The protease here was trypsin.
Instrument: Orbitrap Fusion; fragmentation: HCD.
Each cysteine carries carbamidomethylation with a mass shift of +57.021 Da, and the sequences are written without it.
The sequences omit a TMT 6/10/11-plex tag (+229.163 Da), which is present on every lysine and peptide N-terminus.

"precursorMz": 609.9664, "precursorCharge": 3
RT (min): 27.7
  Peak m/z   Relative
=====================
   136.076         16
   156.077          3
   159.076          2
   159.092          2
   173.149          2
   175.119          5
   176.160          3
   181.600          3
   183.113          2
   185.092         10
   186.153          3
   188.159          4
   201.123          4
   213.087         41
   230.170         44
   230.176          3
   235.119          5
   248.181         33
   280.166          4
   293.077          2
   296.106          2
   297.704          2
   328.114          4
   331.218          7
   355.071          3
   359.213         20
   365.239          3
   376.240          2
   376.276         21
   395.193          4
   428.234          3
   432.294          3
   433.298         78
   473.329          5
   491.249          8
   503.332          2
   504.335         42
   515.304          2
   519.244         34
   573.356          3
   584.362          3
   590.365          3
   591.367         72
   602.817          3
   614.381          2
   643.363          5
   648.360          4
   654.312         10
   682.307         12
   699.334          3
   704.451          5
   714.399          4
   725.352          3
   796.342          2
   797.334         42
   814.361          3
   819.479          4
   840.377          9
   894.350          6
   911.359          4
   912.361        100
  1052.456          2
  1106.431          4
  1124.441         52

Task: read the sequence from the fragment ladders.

Converting the precursor at m/z 609.9664 (3+) to neutral mass gives 1826.877 Da.

From a start of water plus a proton (19.018), the y ions read from the C-terminal end:
y1 376.276: +357.258 = K(+229.16)
y2 433.298: +57.022 = G
y3 504.335: +71.037 = A
y4 591.367: +87.032 = S
y5 704.451: +113.084 = L/I
y6 819.479: +115.028 = D
Delta mass, final y ion to intact peptide (MH+): 1008.41 = a gap that this step does not resolve

b series, reading in from the N-terminus, initial value a proton (1.007):
b1 359.213: +358.206 = E with the terminal +229.16
b2 519.244: +160.031 = C(+57.02)
b3 682.307: +163.063 = Y
b4 797.334: +115.027 = D
b5 912.361: +115.027 = D
b7 1124.441: +212.080 = a gap that fits D + P (order open)

Joining the ladders at b 912.361 and y 819.479: 97.05 = P

The matching sequence is ECYDDPDISAGK, which has a calculated mass of 1826.876 Da. The ladders do not distinguish L from I.

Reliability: almost certain, 99%
Matched peaks: imm Y (136.076) | SA internal (159.076) | IS-H2O internal (183.113) | DP-CO internal (185.092) | IS internal (201.123) | DP internal (213.087) | intact tag (230.170) | DDP internal (328.114) | a1 (331.218) | b1 (359.213) | y1 (376.276) | y2 (433.298) | a2 (491.249) | y3 (504.335) | b2 (519.244) | y4-H2O (573.356) | y4 (591.367) | a3 (654.312) | b3 (682.307) | y5 (704.451) | b4 (797.334) | y6 (819.479) | b5-H2O (894.350) | b5 (912.361) | b7-H2O (1106.431) | b7 (1124.441)